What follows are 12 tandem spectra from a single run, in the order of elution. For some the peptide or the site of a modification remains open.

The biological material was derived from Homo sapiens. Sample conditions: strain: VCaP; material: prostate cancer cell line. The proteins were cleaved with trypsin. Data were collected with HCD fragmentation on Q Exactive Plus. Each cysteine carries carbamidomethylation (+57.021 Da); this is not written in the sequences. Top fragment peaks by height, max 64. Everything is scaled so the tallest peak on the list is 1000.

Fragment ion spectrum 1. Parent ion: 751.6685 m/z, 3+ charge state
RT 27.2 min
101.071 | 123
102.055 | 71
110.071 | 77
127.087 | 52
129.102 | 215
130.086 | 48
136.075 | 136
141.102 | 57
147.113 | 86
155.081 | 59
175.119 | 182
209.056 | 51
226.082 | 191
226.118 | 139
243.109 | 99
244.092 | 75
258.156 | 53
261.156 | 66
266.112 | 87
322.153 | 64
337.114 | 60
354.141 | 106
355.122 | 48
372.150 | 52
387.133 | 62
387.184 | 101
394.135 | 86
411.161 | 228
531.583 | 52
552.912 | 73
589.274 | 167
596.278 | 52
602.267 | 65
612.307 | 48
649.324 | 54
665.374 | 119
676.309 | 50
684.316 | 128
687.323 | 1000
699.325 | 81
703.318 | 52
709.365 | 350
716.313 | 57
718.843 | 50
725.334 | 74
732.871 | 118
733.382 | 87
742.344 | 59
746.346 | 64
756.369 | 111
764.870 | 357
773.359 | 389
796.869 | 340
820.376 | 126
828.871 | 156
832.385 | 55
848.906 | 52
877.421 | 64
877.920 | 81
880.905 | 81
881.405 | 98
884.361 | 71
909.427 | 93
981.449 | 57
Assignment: ENQGPAPQGMIM(diox)GHPPQEM(ox)R, probability 0.25; or ENQGPAPQGM(diox)IMGHPPQEM(ox)R, probability 0.15; or none of these, probability 0.60
The doubt is over which residue is modified.
Observed mass: 2251.984 Da
What each peak is, taking the likeliest candidate:
- Q immonium, 101.071
- a1, 102.055
- H immonium, 110.071
- y1, 175.119
- b2-H2O, 226.082
- internal GPA, 226.118
- b2, 244.092
- y2-CH4SO, 258.156
- y2, 322.153
- b3-H2O, 354.141
- b3-NH3, 355.122
- b3, 372.150
- y6²⁺, 387.184
- b4-H2O, 411.161
- y5-CH4SO, 612.307
- y5, 676.309
- y12-CH4SO²⁺, 684.316
- y6-CH4SO, 709.365
- y12²⁺, 716.313
- y6, 773.359
- y14-CH4SO²⁺, 796.869
- y14²⁺, 828.871

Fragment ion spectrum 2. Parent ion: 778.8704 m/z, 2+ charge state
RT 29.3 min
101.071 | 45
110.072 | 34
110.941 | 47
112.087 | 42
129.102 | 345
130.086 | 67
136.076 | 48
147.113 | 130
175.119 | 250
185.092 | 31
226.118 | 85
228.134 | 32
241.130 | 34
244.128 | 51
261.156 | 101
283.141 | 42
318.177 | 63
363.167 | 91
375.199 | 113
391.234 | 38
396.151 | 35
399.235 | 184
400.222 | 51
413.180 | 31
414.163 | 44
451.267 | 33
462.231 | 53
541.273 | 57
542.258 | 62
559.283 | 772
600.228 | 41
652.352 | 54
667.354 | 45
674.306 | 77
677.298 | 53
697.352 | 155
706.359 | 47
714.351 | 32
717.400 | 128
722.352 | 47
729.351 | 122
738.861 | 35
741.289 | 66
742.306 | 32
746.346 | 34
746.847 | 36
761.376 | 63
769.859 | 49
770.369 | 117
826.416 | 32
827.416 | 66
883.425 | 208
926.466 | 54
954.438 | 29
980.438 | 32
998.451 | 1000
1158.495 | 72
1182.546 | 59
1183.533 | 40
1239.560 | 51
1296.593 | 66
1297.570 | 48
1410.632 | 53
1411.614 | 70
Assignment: (fo)-ITRPGNTDDPSGGNK, probability 0.85; or none of these, probability 0.15
Elemental formula: C62H101N21O26
Matched intensity: 64%
Observed mass: 1555.726 Da
What each peak is:
- R-NH3 immonium, 112.087
- y1-H2O, 129.102
- y1-NH3, 130.086
- y1, 147.113
- internal PS, 185.092
- y2-NH3, 244.128
- y2, 261.156
- y3, 318.177
- y4, 375.199
- b3, 399.235
- internal PSGGN, 413.180
- y5, 462.231
- y6-H2O, 541.273
- y6-NH3, 542.258
- y6, 559.283
- internal PGNTDD, 600.228
- b6, 667.354
- y7, 674.306
- prec-H2O²⁺, 769.859
- b8, 883.425
- b9-H2O, 980.438
- b9, 998.451
- y12, 1158.495
- b11, 1182.546
- b12, 1239.560
- b13, 1296.593
- y13-NH3, 1297.570
- b14, 1410.632

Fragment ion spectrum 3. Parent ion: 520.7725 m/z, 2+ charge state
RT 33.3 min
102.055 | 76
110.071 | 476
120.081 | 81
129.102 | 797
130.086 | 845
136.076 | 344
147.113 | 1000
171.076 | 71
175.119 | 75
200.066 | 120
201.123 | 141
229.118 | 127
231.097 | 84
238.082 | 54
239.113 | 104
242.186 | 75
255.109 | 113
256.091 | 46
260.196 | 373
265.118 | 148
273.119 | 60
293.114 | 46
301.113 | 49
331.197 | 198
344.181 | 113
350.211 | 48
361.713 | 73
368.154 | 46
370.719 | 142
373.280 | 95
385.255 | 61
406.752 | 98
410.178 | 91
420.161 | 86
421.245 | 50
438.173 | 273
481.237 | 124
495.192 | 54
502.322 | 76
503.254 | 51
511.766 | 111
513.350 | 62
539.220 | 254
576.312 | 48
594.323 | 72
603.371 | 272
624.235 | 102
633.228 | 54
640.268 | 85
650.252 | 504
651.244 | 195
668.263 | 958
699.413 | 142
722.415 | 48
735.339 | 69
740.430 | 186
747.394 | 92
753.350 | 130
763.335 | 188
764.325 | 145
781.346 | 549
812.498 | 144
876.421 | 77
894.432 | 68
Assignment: (fo)-GNTHTEILK, probability 0.90
Elemental formula: C44H73N13O16
Matched intensity: 76%
Observed mass: 1039.530 Da
What each peak is:
- E immonium, 102.055
- H immonium, 110.071
- y1-H2O, 129.102
- y1-NH3, 130.086
- y1, 147.113
- b2, 200.066
- internal TE, 231.097
- internal TH, 239.113
- y2-H2O, 242.186
- y2, 260.196
- a3, 273.119
- b3, 301.113
- internal TEI, 344.181
- y6-H2O²⁺, 361.713
- internal HTE, 368.154
- y6²⁺, 370.719
- y3, 373.280
- a4, 410.178
- b4-H2O, 420.161
- y7²⁺, 421.245
- b4, 438.173
- internal HTEI, 481.237
- y4, 502.322
- prec-H2O²⁺, 511.766
- b5, 539.220
- y5, 603.371
- a6, 640.268
- b6-H2O, 650.252
- b6, 668.263
- y6-H2O, 722.415
- y6, 740.430
- a7, 753.350
- b7-H2O, 763.335
- b7-NH3, 764.325
- b7, 781.346
- b8-H2O, 876.421
- b8, 894.432

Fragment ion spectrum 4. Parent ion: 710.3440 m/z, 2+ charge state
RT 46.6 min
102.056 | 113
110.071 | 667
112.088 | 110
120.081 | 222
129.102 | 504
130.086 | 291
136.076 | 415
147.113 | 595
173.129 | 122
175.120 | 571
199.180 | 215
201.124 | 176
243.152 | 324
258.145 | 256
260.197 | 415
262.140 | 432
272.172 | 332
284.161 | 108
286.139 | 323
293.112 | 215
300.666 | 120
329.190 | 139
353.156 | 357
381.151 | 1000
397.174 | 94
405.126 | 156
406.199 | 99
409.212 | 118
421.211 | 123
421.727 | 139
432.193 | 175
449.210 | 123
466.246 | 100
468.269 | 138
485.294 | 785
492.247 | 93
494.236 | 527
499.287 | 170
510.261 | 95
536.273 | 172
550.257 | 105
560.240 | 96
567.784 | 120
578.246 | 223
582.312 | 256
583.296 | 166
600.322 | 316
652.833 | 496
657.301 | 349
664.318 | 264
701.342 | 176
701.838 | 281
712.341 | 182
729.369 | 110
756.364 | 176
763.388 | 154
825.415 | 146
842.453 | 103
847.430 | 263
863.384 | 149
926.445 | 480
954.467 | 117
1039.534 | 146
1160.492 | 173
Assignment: (fo)-TNHIYVSSDDIK, probability 0.80; or none of these, probability 0.20
Observed mass: 1418.673 Da
What each peak is:
- a1, 102.056
- H immonium, 110.071
- y1-H2O, 129.102
- y1-NH3, 130.086
- Y immonium, 136.076
- y1, 147.113
- y2, 260.197
- a3, 353.156
- b3, 381.151
- internal SSDD, 405.126
- b4, 494.236
- b5, 657.301
- y6, 664.318
- prec-H2O²⁺, 701.342
- prec-NH3²⁺, 701.838
- b6, 756.364
- y7, 763.388
- y8, 926.445
- y9, 1039.534
- b10, 1160.492

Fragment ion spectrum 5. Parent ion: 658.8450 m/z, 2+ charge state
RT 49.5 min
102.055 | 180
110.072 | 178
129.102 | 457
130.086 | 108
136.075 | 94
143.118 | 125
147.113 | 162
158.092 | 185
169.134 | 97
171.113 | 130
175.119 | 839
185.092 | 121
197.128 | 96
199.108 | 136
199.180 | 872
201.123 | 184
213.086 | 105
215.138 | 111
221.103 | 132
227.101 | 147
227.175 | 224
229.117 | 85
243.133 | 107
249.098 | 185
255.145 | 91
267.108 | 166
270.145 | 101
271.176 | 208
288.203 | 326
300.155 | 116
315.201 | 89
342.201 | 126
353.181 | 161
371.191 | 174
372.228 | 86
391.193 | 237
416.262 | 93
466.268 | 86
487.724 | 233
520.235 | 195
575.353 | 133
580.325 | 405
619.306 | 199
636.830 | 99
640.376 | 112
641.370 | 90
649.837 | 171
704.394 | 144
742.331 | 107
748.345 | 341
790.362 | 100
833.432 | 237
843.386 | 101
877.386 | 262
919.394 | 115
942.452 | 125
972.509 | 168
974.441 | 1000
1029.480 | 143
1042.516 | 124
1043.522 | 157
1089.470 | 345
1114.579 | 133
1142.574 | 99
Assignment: (fo)-EGIREETVSLR, probability 0.80; or none of these, probability 0.20
Observed mass: 1315.675 Da
What each peak is:
- E immonium, 102.055
- y1-NH3, 158.092
- y1, 175.119
- y2-NH3, 271.176
- y2, 288.203
- a3, 300.155
- y5, 575.353
- y10²⁺, 580.325
- prec-H2O²⁺, 649.837
- y6, 704.394
- b6, 742.331
- y7, 833.432
- b7, 843.386
- b8, 942.452
- y8-NH3, 972.509
- b9, 1029.480
- a10, 1114.579
- b10, 1142.574

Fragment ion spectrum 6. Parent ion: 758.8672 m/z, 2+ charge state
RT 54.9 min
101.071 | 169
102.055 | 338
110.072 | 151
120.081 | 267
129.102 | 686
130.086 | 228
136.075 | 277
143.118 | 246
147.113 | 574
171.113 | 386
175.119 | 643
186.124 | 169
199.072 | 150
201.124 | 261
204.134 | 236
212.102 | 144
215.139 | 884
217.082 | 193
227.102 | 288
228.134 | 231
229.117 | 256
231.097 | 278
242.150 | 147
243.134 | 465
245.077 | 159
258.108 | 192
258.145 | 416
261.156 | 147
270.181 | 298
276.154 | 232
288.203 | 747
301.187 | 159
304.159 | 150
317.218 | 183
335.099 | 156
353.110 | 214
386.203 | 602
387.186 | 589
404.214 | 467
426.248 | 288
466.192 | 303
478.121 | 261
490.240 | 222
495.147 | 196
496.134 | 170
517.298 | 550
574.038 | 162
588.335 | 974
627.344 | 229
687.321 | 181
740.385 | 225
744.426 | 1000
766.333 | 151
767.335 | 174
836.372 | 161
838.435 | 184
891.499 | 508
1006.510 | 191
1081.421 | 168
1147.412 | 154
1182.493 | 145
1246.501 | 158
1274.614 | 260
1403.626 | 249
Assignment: IED(-h2o)GNDFGVAIQEK, probability 0.75; or IEDGND(-h2o)FGVAIQEK, probability 0.10; or none of these, probability 0.15
The doubt is over which residue is modified.
Observed mass: 1515.720 Da
What each peak is, taking the likeliest candidate:
- Q immonium, 101.071
- E immonium, 102.055
- F immonium, 120.081
- y1-H2O, 129.102
- y1-NH3, 130.086
- internal VA-CO, 143.118
- y1, 147.113
- internal VA, 171.113
- a2, 215.139
- internal GVA, 228.134
- internal IQ, 242.150
- b2, 243.134
- internal QE, 258.108
- y2-H2O, 258.145
- y2, 276.154
- y3-H2O, 386.203
- y3-NH3, 387.186
- y3, 404.214
- y4, 517.298
- y5, 588.335
- y7, 744.426
- y8, 891.499

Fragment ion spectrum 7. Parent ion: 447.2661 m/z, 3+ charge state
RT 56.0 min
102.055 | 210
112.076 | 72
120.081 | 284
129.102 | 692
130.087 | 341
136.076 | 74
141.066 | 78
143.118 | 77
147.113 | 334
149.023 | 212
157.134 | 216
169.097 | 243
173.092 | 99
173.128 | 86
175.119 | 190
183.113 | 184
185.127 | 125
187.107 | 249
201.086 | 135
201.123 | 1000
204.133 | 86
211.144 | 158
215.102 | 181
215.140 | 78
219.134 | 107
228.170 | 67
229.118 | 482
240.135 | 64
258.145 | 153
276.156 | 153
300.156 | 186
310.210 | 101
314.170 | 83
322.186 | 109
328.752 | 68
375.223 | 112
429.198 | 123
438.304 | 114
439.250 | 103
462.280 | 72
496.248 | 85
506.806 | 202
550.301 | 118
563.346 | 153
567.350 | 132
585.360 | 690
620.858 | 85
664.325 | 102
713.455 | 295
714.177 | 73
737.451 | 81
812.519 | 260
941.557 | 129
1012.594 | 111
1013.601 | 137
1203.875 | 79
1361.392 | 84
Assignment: VDLAEVKPLVEK, probability 0.99
Elemental formula: C61H106N14O19
Matched intensity: 51%
Observed mass: 1338.776 Da
What each peak is:
- E immonium, 102.055
- y1-H2O, 129.102
- y1-NH3, 130.087
- y1, 147.113
- a2, 187.107
- b2, 215.102
- y2-H2O, 258.145
- y2, 276.156
- internal DLA, 300.156
- internal PLV, 310.210
- internal LAE, 314.170
- y3, 375.223
- internal DLAE, 429.198
- internal VKPL, 438.304
- y8-H2O²⁺, 462.280
- y9²⁺, 506.806
- y10²⁺, 563.346
- y5-H2O, 567.350
- y5, 585.360
- y11²⁺, 620.858
- y6, 713.455
- y7, 812.519
- y8, 941.557
- y9, 1012.594
- y9 isotope, 1013.601

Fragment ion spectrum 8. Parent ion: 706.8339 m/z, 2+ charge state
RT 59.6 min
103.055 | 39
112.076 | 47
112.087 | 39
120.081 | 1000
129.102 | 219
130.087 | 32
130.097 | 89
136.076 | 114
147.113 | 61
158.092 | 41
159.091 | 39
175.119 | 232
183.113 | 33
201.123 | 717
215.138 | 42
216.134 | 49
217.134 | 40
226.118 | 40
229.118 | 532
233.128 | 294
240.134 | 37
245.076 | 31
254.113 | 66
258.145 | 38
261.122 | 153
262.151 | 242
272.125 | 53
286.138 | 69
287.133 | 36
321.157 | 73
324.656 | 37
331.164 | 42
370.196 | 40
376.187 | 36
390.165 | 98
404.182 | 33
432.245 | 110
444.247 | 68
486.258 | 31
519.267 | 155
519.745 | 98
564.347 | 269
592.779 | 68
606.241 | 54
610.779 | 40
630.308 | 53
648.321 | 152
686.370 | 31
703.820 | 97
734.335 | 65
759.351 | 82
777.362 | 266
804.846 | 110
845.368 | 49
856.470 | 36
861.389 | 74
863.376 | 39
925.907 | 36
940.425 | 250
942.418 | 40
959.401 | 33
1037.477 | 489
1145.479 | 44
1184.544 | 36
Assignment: DLFPYEESK(fo)EK, probability 0.90
Elemental formula: C64H93N13O23
Matched intensity: 64%
Observed mass: 1411.653 Da
What each peak is:
- F immonium, 120.081
- y1-H2O, 129.102
- y1-NH3, 130.087
- Y immonium, 136.076
- y1, 147.113
- a2, 201.123
- b2, 229.118
- internal PY-CO, 233.128
- y2-H2O, 258.145
- internal PY, 261.122
- internal K(fo)E, 286.138
- b3, 376.187
- internal PYE, 390.165
- y3, 432.245
- y9²⁺, 592.779
- internal PYEES, 606.241
- y5-H2O, 630.308
- y5, 648.321
- y6-H2O, 759.351
- y6, 777.362
- y7, 940.425
- y8, 1037.477
- y9, 1184.544

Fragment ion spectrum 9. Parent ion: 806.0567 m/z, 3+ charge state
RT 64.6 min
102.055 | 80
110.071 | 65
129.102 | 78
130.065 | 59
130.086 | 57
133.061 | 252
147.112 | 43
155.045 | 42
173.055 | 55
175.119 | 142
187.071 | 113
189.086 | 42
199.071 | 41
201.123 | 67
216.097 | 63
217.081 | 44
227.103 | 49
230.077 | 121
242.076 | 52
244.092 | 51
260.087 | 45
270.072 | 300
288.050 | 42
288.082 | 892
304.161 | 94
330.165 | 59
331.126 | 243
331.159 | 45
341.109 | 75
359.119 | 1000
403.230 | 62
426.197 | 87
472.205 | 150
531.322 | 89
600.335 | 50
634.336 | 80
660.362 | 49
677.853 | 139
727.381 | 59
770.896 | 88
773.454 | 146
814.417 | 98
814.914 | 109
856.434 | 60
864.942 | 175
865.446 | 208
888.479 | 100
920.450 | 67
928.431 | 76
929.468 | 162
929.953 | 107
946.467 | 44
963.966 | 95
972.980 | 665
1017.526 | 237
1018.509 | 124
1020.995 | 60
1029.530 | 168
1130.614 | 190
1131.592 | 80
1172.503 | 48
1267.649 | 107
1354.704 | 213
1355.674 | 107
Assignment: (fo)-GSDALSETSSVSHIEDLEKVER, probability 0.90
Elemental formula: C99H162N28O42
Matched intensity: 81%
Observed mass: 2415.148 Da
What each peak is:
- E immonium, 102.055
- H immonium, 110.071
- b2-H2O, 155.045
- b2, 173.055
- y1, 175.119
- internal DA, 187.071
- internal TS, 189.086
- internal SE-H2O, 199.071
- internal LS, 201.123
- internal SE, 217.081
- a3, 260.087
- b3-H2O, 270.072
- b3, 288.082
- y2, 304.161
- internal LSE, 330.165
- a4, 331.126
- b4-H2O, 341.109
- b4, 359.119
- y3, 403.230
- b5, 472.205
- y4, 531.322
- y10²⁺, 634.336
- y5, 660.362
- y11²⁺, 677.853
- y12²⁺, 727.381
- y13²⁺, 770.896
- y6, 773.454
- y14²⁺, 814.417
- y14²⁺ isotope, 814.914
- y15-NH3²⁺, 856.434
- y15²⁺, 864.942
- y15²⁺ isotope, 865.446
- y7, 888.479
- y16-H2O²⁺, 920.450
- y16²⁺, 929.468
- y17-H2O²⁺, 963.966
- y17²⁺, 972.980
- y8, 1017.526
- y18-NH3²⁺, 1020.995
- y18²⁺, 1029.530
- y9, 1130.614
- y10, 1267.649
- y11, 1354.704

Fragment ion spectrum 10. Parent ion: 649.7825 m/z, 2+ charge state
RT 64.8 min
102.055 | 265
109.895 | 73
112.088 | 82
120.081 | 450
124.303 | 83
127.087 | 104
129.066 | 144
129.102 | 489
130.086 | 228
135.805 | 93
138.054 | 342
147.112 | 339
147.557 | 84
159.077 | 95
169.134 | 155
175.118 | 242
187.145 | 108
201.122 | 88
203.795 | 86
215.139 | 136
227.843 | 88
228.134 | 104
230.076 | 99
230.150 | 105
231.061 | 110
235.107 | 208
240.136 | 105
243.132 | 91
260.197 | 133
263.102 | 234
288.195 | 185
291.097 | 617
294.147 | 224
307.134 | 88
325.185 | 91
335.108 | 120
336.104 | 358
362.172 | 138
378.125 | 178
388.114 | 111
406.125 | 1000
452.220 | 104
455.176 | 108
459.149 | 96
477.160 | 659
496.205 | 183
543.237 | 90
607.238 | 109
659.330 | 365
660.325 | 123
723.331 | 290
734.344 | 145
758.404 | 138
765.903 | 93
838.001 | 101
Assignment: (fo)-FDDAVVQSDM(ox)K, probability 0.85; or none of these, probability 0.15
Elemental formula: C54H83N13O22S
Matched intensity: 58%
Observed mass: 1297.550 Da
What each peak is:
- F immonium, 120.081
- y1-H2O, 129.102
- y1-NH3, 130.086
- y1, 147.112
- internal VQ, 228.134
- y2-CH4SO, 230.150
- internal DD, 231.061
- a2, 263.102
- b2, 291.097
- y2, 294.147
- y6²⁺, 362.172
- a3, 378.125
- b3-H2O, 388.114
- b3, 406.125
- b4-H2O, 459.149
- b4, 477.160
- y4, 496.205
- y5-NH3, 607.238
- y6-CH4SO, 659.330
- y6, 723.331
- y7-CH4SO, 758.404

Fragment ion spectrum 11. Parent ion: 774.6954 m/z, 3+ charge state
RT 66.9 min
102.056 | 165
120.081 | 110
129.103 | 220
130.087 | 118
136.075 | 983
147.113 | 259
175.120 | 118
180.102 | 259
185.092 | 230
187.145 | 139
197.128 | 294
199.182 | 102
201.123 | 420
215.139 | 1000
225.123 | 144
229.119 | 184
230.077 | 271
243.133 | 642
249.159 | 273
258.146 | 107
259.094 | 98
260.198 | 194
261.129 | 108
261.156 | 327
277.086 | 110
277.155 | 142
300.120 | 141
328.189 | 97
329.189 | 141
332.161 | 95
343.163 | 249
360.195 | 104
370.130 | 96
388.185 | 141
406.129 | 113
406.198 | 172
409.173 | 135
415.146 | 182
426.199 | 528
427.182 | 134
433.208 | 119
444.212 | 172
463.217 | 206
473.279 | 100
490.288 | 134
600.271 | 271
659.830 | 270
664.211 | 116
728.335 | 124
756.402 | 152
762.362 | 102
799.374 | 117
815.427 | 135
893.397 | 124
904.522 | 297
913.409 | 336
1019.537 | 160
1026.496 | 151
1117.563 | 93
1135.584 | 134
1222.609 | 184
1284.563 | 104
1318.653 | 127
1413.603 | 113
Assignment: ELYLLM(ox)EEEEINAQHSDNK with an M+1 precursor, probability 0.99
Elemental formula: C98H153N25O38S
Matched intensity: 51%
Observed mass: 2321.064 Da (M+1 peak)
What each peak is:
- a1, 102.056
- y1-H2O, 129.103
- y1-NH3, 130.087
- Y immonium, 136.075
- y1, 147.113
- a2, 215.139
- b2-H2O, 225.123
- internal DN, 230.077
- b2, 243.133
- internal LY-CO, 249.159
- internal EE, 259.094
- y2, 261.156
- internal M(ox)E, 277.086
- internal LY, 277.155
- b3-H2O, 388.185
- internal M(ox)EE, 406.129
- b3, 406.198
- y4, 463.217
- y5, 600.271
- y6, 728.335
- y7, 799.374
- y15-NH3²⁺, 893.397
- y8, 913.409
- y9, 1026.496
- y11, 1284.563
- y12, 1413.603

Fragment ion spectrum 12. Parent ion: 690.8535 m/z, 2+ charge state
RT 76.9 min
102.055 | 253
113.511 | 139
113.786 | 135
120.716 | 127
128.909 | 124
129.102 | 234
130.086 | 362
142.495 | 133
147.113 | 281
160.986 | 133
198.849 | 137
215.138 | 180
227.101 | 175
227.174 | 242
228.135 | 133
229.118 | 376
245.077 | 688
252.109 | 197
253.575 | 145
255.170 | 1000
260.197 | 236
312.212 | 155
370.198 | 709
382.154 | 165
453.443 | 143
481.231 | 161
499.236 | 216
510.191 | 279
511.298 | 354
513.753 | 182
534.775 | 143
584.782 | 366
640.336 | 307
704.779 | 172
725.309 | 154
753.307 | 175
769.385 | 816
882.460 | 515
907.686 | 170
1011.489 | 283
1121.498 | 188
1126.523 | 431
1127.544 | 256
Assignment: (fo)-ILDEIEEHNIK, probability 0.80; or none of these, probability 0.20
Observed mass: 1379.692 Da
What each peak is:
- E immonium, 102.055
- y1-H2O, 129.102
- y1-NH3, 130.086
- y1, 147.113
- a2, 227.174
- internal NI, 228.135
- internal LD, 229.118
- internal DE, 245.077
- internal HN, 252.109
- b2, 255.170
- y2, 260.197
- b3, 370.198
- b4-H2O, 481.231
- b4, 499.236
- internal EEHN, 510.191
- y4, 511.298
- y5, 640.336
- y6, 769.385
- y7, 882.460
- b9, 1121.498
- y9, 1126.523